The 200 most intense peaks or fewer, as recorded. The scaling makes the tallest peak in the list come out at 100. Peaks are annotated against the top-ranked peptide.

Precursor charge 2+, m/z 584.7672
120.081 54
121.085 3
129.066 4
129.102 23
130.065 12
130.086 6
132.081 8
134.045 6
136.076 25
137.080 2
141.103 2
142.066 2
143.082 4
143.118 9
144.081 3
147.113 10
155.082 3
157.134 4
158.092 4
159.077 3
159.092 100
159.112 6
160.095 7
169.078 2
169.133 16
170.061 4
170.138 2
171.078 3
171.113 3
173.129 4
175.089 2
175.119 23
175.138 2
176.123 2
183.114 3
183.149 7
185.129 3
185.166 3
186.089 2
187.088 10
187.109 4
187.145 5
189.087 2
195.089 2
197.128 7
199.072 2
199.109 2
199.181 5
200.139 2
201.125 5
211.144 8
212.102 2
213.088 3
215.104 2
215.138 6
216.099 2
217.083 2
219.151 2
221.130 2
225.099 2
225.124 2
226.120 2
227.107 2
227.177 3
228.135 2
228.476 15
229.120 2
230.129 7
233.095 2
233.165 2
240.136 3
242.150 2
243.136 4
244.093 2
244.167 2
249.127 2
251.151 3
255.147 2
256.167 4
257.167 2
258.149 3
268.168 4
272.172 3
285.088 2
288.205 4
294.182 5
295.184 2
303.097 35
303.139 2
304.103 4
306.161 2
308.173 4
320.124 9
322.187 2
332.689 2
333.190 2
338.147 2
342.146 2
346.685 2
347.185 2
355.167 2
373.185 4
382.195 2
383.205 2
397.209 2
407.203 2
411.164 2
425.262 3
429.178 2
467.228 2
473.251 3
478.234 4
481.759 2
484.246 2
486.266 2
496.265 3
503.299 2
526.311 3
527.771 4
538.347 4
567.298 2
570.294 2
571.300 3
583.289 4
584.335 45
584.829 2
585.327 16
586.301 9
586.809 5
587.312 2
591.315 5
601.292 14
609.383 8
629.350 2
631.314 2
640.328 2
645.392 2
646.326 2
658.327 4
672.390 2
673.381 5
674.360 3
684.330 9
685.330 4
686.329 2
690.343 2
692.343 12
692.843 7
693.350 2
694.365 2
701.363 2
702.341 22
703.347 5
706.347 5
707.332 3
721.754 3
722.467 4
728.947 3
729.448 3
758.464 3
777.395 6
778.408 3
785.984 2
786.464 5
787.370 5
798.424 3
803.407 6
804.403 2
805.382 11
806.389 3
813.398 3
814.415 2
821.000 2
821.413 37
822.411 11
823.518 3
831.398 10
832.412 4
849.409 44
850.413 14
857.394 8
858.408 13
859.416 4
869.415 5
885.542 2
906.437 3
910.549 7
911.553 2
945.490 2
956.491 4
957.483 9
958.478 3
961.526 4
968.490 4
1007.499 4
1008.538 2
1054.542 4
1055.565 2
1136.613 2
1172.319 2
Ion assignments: 134.05 (y1 +D), 320.12 (y2 +W), 217.08 (b2 +ES), 373.19 (b3 +R), 486.27 (b4 +L), 601.29 (b5 +D), 702.34 (b6 +T), 849.41 (b7 +F), 199.07 (b2-H2O), 684.33 (b6-H2O), 831.40 (b7-H2O), 189.09 (a2), 821.41 (a7), 120.08 (Imm-F), 159.09 (Imm-W), 121.09 (Imm-F 13C), 160.10 (Imm-W 13C), 685.33 (b6-H2O 13C), 686.33 (b6-H2O 13C2), 703.35 (b6 13C), 822.41 (a7 13C), 850.41 (b7 13C)
Possible peptides:
1. ESRLDTFWD - 0.99
Molecular formula: C52H73N13O18
Intensity explained: 31%
Bonds covered: 7 of 8
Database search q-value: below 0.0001
Protein's organism: Homo sapiens
Stretches of unproven order: E1-S2

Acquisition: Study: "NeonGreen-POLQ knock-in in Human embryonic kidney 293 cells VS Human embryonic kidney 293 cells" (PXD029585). Source species: Homo sapiens. Sample conditions: strain: HEK-293T; material: nuclear extract; extract: mNeonGreen-Trap immunoprecipitation. Digestion of the proteins employed trypsin. Precursors were fragmented using HCD; instrument: Orbitrap Exploris 480.